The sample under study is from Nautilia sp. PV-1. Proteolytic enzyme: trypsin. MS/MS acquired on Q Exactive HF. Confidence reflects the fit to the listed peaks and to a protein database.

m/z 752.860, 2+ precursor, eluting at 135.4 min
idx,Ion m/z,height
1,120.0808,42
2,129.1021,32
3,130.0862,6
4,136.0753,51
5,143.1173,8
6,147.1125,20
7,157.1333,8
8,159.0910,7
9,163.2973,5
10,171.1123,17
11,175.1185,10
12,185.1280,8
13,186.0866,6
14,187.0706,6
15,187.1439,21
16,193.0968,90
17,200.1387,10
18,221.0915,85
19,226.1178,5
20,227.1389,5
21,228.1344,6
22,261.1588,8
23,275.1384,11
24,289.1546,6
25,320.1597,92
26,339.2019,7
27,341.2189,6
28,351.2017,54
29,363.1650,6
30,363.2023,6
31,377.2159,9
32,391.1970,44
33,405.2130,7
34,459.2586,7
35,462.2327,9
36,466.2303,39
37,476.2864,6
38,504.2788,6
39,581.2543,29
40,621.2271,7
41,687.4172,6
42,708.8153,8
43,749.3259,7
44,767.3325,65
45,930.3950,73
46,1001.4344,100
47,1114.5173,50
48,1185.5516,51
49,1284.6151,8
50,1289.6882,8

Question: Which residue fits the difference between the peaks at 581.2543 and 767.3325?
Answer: The gap is 186.0782, which matches tryptophan (W), residue mass 186.0793.

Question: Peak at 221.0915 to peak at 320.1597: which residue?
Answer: The distance between the peaks is 99.0682, which fits the residue mass of valine (V), 99.0684.

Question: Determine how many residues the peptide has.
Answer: 13 amino acid residues.

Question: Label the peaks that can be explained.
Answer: y1 147.11, y3 351.20, y4 466.23, y5 581.25, y6 767.33, y7 930.40, y8 1001.43, y9 1114.52, y10 1185.55, y11 1284.62, b2 221.09, b3 320.16, b4 391.20, b5 504.28, y1-H2O 129.10, y1-NH3 130.09, y6-H2O 749.33, a2 193.10, a4 363.20, a5 476.29, int VA-CO 143.12, int AL-CO 157.13, int VA 171.11, int AL 185.13, F immonium 120.08, Y immonium 136.08, W immonium 159.09

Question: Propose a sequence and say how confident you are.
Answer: GYVALAYWDN[Deamidated]GFK
How sure: 99%